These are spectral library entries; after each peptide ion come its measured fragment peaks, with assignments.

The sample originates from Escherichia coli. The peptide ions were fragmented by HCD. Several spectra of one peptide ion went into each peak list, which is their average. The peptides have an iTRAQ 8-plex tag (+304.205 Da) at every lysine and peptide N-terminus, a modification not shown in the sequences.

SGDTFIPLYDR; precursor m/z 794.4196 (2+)
    moz: 110.072 y: 14.0
    moz: 136.076 y: 17.6 assignment: imm Y
    moz: 139.087 y: 15.9
    moz: 141.094 y: 17.4
    moz: 141.103 y: 18.0
    moz: 143.100 y: 24.1
    moz: 143.111 y: 8.5
    moz: 145.101 y: 35.8
    moz: 145.110 y: 14.1
    moz: 147.109 y: 28.0
    moz: 149.117 y: 14.3
    moz: 157.098 y: 27.7
    moz: 158.082 y: 21.2
    moz: 158.093 y: 6.3 assignment: y1-NH3
    moz: 160.088 y: 7.0
    moz: 161.110 y: 6.5
    moz: 162.095 y: 15.2
    moz: 163.098 y: 21.5
    moz: 163.112 y: 21.3
    moz: 165.118 y: 15.7
    moz: 166.102 y: 45.2
    moz: 175.106 y: 5.9
    moz: 175.120 y: 100.0 assignment: y1
    moz: 183.150 y: 6.1
    moz: 201.184 y: 91.8
    moz: 203.184 y: 19.2
    moz: 205.191 y: 34.9
    moz: 211.145 y: 14.4
    moz: 219.194 y: 54.5
    moz: 221.195 y: 15.5
    moz: 223.201 y: 19.8
    moz: 305.211 y: 21.2 assignment: intact tag
    moz: 323.221 y: 37.8
    moz: 335.240 y: 8.5
    moz: 359.241 y: 6.2
    moz: 392.242 y: 18.0 assignment: b1
    moz: 404.280 y: 7.9
    moz: 418.294 y: 12.5
    moz: 420.238 y: 70.6
    moz: 433.270 y: 6.7
    moz: 451.315 y: 20.4
    moz: 533.321 y: 17.5
    moz: 564.289 y: 28.3 assignment: b3
    moz: 646.320 y: 17.6 assignment: y5-NH3
    moz: 663.348 y: 35.8 assignment: y5
    moz: 665.339 y: 14.8 assignment: b4
    moz: 719.406 y: 6.2
    moz: 812.404 y: 21.7 assignment: b5
    moz: 871.468 y: 42.7
    moz: 923.488 y: 6.0 assignment: y7
    moz: 925.493 y: 28.7 assignment: b6
    moz: 926.470 y: 6.7
    moz: 1024.546 y: 35.9 assignment: y8
    moz: 1057.536 y: 24.5
    moz: 1170.636 y: 27.9
    moz: 1196.592 y: 7.4 assignment: y10
    moz: 1197.595 y: 12.4
    moz: 1283.635 y: 67.3
    moz: 1285.652 y: 59.2
    moz: 1369.648 y: 7.8
    moz: 1443.734 y: 8.3
    moz: 1445.701 y: 6.1
    moz: 1446.728 y: 13.3
    moz: 1447.759 y: 13.9
Reliability: 99%

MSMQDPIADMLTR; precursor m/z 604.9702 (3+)
    moz: 101.072 y: 37.5 assignment: imm Q
    moz: 104.054 y: 84.2 assignment: imm M
    moz: 110.072 y: 28.6
    moz: 130.066 y: 13.0
    moz: 136.077 y: 15.0
    moz: 139.088 y: 17.3
    moz: 141.094 y: 12.4
    moz: 141.103 y: 11.0
    moz: 143.083 y: 12.2
    moz: 143.101 y: 18.2
    moz: 145.101 y: 16.0
    moz: 145.111 y: 16.0
    moz: 147.110 y: 17.4
    moz: 149.118 y: 14.4
    moz: 153.110 y: 14.2
    moz: 158.093 y: 11.4 assignment: y1-NH3
    moz: 159.093 y: 10.5
    moz: 163.099 y: 11.9
    moz: 166.103 y: 22.5
    moz: 170.062 y: 10.6
    moz: 175.120 y: 47.1 assignment: y1
    moz: 183.150 y: 79.3 assignment: PI-CO internal
    moz: 191.086 y: 13.3
    moz: 201.184 y: 39.5
    moz: 203.185 y: 12.0
    moz: 205.191 y: 14.6
    moz: 211.146 y: 23.0 assignment: PI internal
    moz: 219.195 y: 36.0
    moz: 221.195 y: 12.4
    moz: 223.202 y: 10.7
    moz: 227.068 y: 13.4
    moz: 244.094 y: 26.9 assignment: QD internal
    moz: 255.087 y: 10.5
    moz: 259.095 y: 20.4
    moz: 259.141 y: 15.3 assignment: y2-NH3
    moz: 261.102 y: 13.2
    moz: 276.168 y: 10.6 assignment: y2
    moz: 305.211 y: 25.3 assignment: intact tag
    moz: 318.114 y: 10.5 assignment: ADM internal
    moz: 322.188 y: 12.4
    moz: 323.222 y: 12.6
    moz: 389.254 y: 10.2 assignment: y3
    moz: 397.211 y: 11.7 assignment: DPIA internal
    moz: 436.253 y: 68.5 assignment: b1
    moz: 451.318 y: 36.2
    moz: 505.274 y: 42.3 assignment: b2-H2O
    moz: 508.342 y: 10.8
    moz: 520.295 y: 64.3 assignment: y4
    moz: 523.286 y: 62.8 assignment: b2
    moz: 566.344 y: 20.3
    moz: 635.324 y: 35.7 assignment: y5
    moz: 636.318 y: 26.6 assignment: b3-H2O
    moz: 637.393 y: 21.1
    moz: 652.801 y: 14.9
    moz: 654.327 y: 23.2 assignment: b3
    moz: 671.353 y: 12.8
    moz: 706.361 y: 100.0 assignment: y6
    moz: 751.343 y: 43.6
    moz: 782.386 y: 15.5 assignment: b4
    moz: 819.445 y: 30.1 assignment: y7
    moz: 897.414 y: 51.8 assignment: b5
    moz: 916.498 y: 72.4 assignment: y8
    moz: 976.460 y: 10.7 assignment: b6-H2O
    moz: 1031.522 y: 12.6 assignment: y9
Reliability: 99%

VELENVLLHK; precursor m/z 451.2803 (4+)
    moz: 102.056 y: 55.9 assignment: imm E
    moz: 110.072 y: 44.9 assignment: imm H
    moz: 129.103 y: 6.1
    moz: 130.087 y: 4.2
    moz: 139.087 y: 13.7
    moz: 141.094 y: 9.8
    moz: 141.103 y: 11.7
    moz: 143.101 y: 19.5
    moz: 143.110 y: 6.8
    moz: 145.101 y: 23.2
    moz: 145.110 y: 13.0
    moz: 147.109 y: 17.7
    moz: 149.117 y: 14.4
    moz: 152.608 y: 5.1
    moz: 153.109 y: 100.0
    moz: 158.082 y: 4.6
    moz: 161.111 y: 11.0
    moz: 163.112 y: 10.5
    moz: 165.118 y: 4.4
    moz: 166.102 y: 11.5
    moz: 186.125 y: 20.6
    moz: 188.151 y: 4.5
    moz: 197.129 y: 17.1
    moz: 201.184 y: 37.1
    moz: 203.184 y: 10.1
    moz: 205.191 y: 14.4
    moz: 214.119 y: 20.4
    moz: 215.140 y: 18.9
    moz: 219.194 y: 44.1
    moz: 221.195 y: 11.3
    moz: 223.202 y: 14.9
    moz: 225.124 y: 6.5
    moz: 226.083 y: 10.5
    moz: 243.135 y: 10.3
    moz: 244.094 y: 23.0
    moz: 251.152 y: 5.4
    moz: 280.130 y: 4.3
    moz: 294.692 y: 42.8 assignment: y2^2
    moz: 297.157 y: 6.1
    moz: 304.228 y: 5.4
    moz: 305.211 y: 36.9 assignment: y5^3
    moz: 325.152 y: 8.8 assignment: ENV-H2O internal
    moz: 327.204 y: 9.8 assignment: NVL internal
    moz: 343.163 y: 15.2 assignment: ENV internal
    moz: 351.234 y: 12.7 assignment: y3^2
    moz: 357.178 y: 9.0 assignment: LEN internal
    moz: 370.192 y: 6.2
    moz: 376.286 y: 10.3 assignment: a1
    moz: 404.280 y: 57.5 assignment: b1
    moz: 407.776 y: 8.8 assignment: y4^2
    moz: 428.254 y: 4.8
    moz: 456.247 y: 5.1 assignment: LENV internal
    moz: 457.310 y: 4.7 assignment: y5^2
    moz: 505.329 y: 8.1 assignment: a2
    moz: 514.331 y: 5.6 assignment: y6^2
    moz: 533.323 y: 48.1 assignment: b2
    moz: 567.282 y: 4.1
    moz: 569.847 y: 4.3 assignment: y7-H2O^2
    moz: 570.353 y: 6.0 assignment: y7-H2O^2 M+1
    moz: 578.854 y: 5.3 assignment: y7^2
    moz: 588.377 y: 42.8 assignment: y2
    moz: 646.408 y: 7.3 assignment: b3
    moz: 701.460 y: 18.5 assignment: y3
    moz: 814.546 y: 9.1 assignment: y4
Reliability: 99%

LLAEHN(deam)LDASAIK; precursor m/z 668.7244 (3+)
    moz: 101.072 y: 20.5
    moz: 102.055 y: 21.0 assignment: imm E
    moz: 110.072 y: 100.0 assignment: imm H
    moz: 129.103 y: 18.9
    moz: 136.076 y: 57.8
    moz: 139.087 y: 22.1
    moz: 141.093 y: 15.7
    moz: 141.103 y: 20.6
    moz: 143.100 y: 27.1
    moz: 145.100 y: 24.8
    moz: 145.111 y: 18.2
    moz: 147.109 y: 26.7
    moz: 149.117 y: 19.4
    moz: 157.098 y: 17.1
    moz: 159.104 y: 12.7
    moz: 160.088 y: 11.2
    moz: 161.111 y: 28.4
    moz: 162.095 y: 13.5
    moz: 163.098 y: 27.8
    moz: 163.111 y: 18.8
    moz: 165.118 y: 13.9
    moz: 166.102 y: 46.8
    moz: 173.111 y: 12.8
    moz: 175.120 y: 23.8
    moz: 187.091 y: 12.7
    moz: 188.110 y: 11.3
    moz: 201.184 y: 75.3
    moz: 203.184 y: 24.1
    moz: 205.191 y: 29.2
    moz: 219.194 y: 67.3
    moz: 221.195 y: 18.5
    moz: 223.201 y: 25.0
    moz: 226.119 y: 18.4
    moz: 253.095 y: 10.7
    moz: 255.087 y: 33.1
    moz: 257.093 y: 17.6
    moz: 259.094 y: 66.0
    moz: 261.102 y: 20.9
    moz: 305.210 y: 40.5 assignment: intact tag
    moz: 323.221 y: 20.1
    moz: 376.246 y: 10.3
    moz: 418.296 y: 39.1 assignment: b1
    moz: 420.237 y: 11.1
    moz: 433.269 y: 17.3
    moz: 434.254 y: 25.2
    moz: 434.763 y: 14.8 assignment: b5^2
    moz: 451.316 y: 85.9 assignment: y1
    moz: 492.277 y: 43.4 assignment: b6^2
    moz: 505.290 y: 30.2
    moz: 522.352 y: 28.2
    moz: 531.381 y: 20.3 assignment: b2
    moz: 564.401 y: 17.6 assignment: y2
    moz: 576.366 y: 9.9
    moz: 602.415 y: 17.4 assignment: b3
    moz: 604.358 y: 52.8
    moz: 606.333 y: 27.8 assignment: b8^2
    moz: 614.384 y: 15.8
    moz: 635.438 y: 17.5 assignment: y3
    moz: 676.362 y: 11.7 assignment: b10-H2O^2
    moz: 722.472 y: 14.9 assignment: y4
    moz: 729.417 y: 14.1
    moz: 731.461 y: 37.4 assignment: b4
    moz: 772.448 y: 11.5
    moz: 908.528 y: 11.5 assignment: y6
Reliability: 99%